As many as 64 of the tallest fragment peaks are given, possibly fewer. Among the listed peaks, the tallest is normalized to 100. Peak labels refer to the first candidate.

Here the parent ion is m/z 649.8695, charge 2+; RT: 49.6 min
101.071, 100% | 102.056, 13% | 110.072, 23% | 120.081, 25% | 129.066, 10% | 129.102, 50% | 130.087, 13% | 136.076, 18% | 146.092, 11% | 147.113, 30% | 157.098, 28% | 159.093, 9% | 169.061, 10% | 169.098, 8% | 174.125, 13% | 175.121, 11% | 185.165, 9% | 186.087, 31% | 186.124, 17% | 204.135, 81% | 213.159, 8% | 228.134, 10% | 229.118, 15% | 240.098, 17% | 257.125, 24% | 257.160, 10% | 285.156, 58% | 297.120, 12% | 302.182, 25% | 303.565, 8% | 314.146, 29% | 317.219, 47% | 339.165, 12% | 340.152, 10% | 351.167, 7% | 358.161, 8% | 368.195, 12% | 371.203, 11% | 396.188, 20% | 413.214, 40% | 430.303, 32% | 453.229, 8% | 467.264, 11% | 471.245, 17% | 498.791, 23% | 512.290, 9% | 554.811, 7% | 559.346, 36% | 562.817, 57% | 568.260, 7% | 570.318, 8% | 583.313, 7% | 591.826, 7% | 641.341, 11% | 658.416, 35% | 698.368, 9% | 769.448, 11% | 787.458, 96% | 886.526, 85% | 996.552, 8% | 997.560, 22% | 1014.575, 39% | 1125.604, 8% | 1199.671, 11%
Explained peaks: imm. Q = 101.071, imm. E = 102.056, a2 = 129.102, y1-NH3 = 130.087, y1 = 147.113, b2 = 157.098, internal GQ = 186.087, y2-H2O = 186.124, y2 = 204.135, internal QV = 228.134, internal VE = 229.118, internal QQ = 257.125, a3 = 257.160, b3 = 285.156, internal GQQ = 314.146, y3 = 317.219, internal EVE-H2O = 340.152, internal EVE = 358.161, b4-NH3 = 396.188, b4 = 413.214, y4 = 430.303, internal EVEL = 471.245, y9-H2O(2+) = 498.791, y5 = 559.346, y10-H2O(2+) = 562.817, y11-NH3(2+) = 591.826, y6 = 658.416, y7-H2O = 769.448, y7 = 787.458, y8 = 886.526, y9-NH3 = 997.560, y11 = 1199.671
Leading candidate: VGQQVEVELLGK
P(correct): 0.99
Chemical formula: C57H99N15O19; Monoisotopic mass: 1297.7242 Da; Precursor error: +0.2 ppm; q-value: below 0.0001; Protein: Dimethylglycine dehydrogenase (DMGDH, F1MDJ6); Residues: 854-865; Observed mass: 1297.724 Da

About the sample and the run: Origin (species): Bos taurus. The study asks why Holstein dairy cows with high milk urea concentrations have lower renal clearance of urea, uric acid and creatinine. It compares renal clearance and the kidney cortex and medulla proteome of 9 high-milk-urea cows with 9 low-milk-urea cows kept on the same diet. Experimental condition: strain: German Holstein; material: kidney cortex and medulla; medium: total mixed ration, 15% crude protein. Digestion was done with trypsin. MS used: Q Exactive HF.